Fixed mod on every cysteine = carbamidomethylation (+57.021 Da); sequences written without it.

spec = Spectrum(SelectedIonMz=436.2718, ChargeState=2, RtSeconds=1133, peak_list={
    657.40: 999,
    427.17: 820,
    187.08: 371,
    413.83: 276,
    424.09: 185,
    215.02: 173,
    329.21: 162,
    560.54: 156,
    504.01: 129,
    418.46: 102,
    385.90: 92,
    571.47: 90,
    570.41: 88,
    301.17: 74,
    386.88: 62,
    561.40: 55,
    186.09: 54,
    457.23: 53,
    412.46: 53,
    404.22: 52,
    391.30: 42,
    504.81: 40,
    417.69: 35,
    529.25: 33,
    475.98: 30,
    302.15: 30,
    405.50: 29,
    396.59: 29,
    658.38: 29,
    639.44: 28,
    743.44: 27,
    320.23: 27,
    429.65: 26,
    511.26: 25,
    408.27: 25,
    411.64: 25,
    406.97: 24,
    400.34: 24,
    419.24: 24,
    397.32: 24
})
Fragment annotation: 657.40 y6, 427.17 parent-H2O++, 187.08 a2, 215.02 b2, 329.21 y6++, 385.90 y7++, 571.47 b5, 570.41 y5, 301.17 y3, 186.09 y2-H2O, 457.23 y4, 658.38 y6 13C, 639.44 y6-H2O, 397.32 b4-H2O
Candidate: TLSIRPGK - high, 99%
Modifications: none | Elemental formula: C38H70N12O11 | Monoisotopic mass: 870.5287 Da | Explained intensity: 66% | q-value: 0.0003 | Residues whose order the peaks leave open: P6-K8

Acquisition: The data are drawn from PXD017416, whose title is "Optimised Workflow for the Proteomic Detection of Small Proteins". Species sampled: Bacillus subtilis subsp. subtilis str. 168. Sample details: strain: 168 trp+; material: cells; extract: trypsin digest; method: LTQ Orbitrap Elite, CID. The peptides result from digestion with trypsin. Fragmented using CID. MS2 resolution: low (0.5 m/z tolerance).